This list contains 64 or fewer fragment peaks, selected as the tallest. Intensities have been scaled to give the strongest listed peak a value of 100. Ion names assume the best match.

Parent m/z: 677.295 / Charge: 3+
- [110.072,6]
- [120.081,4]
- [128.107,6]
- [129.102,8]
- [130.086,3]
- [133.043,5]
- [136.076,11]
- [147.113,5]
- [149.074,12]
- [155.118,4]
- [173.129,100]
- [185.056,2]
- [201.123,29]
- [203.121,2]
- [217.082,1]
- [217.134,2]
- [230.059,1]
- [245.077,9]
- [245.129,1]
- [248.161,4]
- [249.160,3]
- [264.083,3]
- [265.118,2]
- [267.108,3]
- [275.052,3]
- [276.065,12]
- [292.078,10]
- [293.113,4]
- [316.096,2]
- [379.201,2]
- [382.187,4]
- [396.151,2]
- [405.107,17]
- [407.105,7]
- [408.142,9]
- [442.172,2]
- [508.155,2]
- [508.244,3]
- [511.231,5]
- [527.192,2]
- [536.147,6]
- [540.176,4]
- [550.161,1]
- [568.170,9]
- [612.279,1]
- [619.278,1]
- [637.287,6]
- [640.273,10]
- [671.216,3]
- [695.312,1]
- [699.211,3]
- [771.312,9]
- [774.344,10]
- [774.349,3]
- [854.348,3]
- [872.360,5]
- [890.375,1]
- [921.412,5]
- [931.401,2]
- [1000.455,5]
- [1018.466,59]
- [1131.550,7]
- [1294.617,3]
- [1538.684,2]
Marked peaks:
m/z 147.113: y(1) +K
m/z 248.161: y(2) +T
m/z 379.201: y(3) +M
m/z 508.244: y(4) +E
m/z 637.287: y(5) +E
m/z 774.344: y(6) +H
m/z 921.412: y(7) +F
m/z 1018.466: y(8) +P
m/z 1131.550: y(9) +I
m/z 1294.617: y(10) +Y
m/z 1538.684: y(12) +DE
m/z 201.123: b(2) +TV
m/z 129.102: y(1)-H2O
m/z 130.086: y(1)-NH3
m/z 619.278: y(5)-H2O
m/z 1000.455: y(8)-H2O
m/z 173.129: a(2)
m/z 217.082: int(DE-CO)
m/z 217.134: int(PF-CO)
m/z 245.077: int(DE)
m/z 245.129: int(PF)
m/z 264.083: int(MC[Carbamidomethyl]-CO)
m/z 265.118: int(EY-CO)
m/z 267.108: int(HE)
m/z 276.065: int(C[Carbamidomethyl]D)
m/z 292.078: int(MC[Carbamidomethyl])
m/z 293.113: int(EY)
m/z 382.187: int(PFH)
m/z 396.151: int(HEE)
m/z 405.107: int(C[Carbamidomethyl]DE)
m/z 407.105: int(MC[Carbamidomethyl]D)
m/z 408.142: int(DEY)
m/z 511.231: int(PFHE)
m/z 527.192: int(HEEM)
m/z 536.147: int(MC[Carbamidomethyl]DE)
m/z 568.170: int(C[Carbamidomethyl]DEY)
m/z 640.273: int(PFHEE)
m/z 771.312: int(PFHEEM)
m/z 110.072: H immonium
m/z 120.081: F immonium
m/z 133.043: C(cam) immonium
m/z 136.076: Y immonium
Best candidate: TVMC[Carbamidomethyl]DEYIPFHEEMTK, very high
Calculated mass: 2028.8631 Da
Matched intensity: 86%
Bond coverage: 12 of 15
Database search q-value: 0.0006
Protein match: SFRICE_001989 (SFRICE_001989, A0A2H1V1X4)
Location: 85-100
Species: Spodoptera frugiperda
Neutral mass: 2028.863 Da
Order taken from the database: T1-V2, M3-C4, D5-E6

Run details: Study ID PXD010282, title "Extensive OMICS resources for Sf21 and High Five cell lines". Species listed for the study: Spodoptera frugiperda and Trichoplusia ni. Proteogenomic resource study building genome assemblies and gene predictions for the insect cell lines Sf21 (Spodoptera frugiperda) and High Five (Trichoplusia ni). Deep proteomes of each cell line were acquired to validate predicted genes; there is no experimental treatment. Sample conditions: strain: Sf21; material: cells; extract: tryptic peptides, high pH reversed-phase prefractionated; method: MaxQuant Andromeda peak list, HCD FTMS. enzyme=trypsin. These are deconvoluted peaks, so an ion of higher charge, the precursor included, can appear at its 1+ m/z.